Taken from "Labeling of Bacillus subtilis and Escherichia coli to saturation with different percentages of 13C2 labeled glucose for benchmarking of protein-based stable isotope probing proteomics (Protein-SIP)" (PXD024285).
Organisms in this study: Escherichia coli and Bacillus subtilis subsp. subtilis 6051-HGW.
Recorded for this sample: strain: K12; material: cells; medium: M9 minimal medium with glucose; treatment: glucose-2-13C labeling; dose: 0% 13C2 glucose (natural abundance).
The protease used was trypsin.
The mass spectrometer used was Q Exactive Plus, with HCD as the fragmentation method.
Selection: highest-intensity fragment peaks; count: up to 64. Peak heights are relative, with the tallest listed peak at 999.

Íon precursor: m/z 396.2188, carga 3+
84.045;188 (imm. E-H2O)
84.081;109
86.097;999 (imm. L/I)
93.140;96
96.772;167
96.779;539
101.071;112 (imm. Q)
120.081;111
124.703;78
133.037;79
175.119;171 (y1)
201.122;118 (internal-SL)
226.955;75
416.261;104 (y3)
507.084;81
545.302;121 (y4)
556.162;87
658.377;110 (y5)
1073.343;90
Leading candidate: EAQSLLEQIR (confidence 90%)
Modifications: none; Matched intensity: 56%; Bonds covered: 4 of 9; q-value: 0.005; Measured neutral mass: 1185.635 Da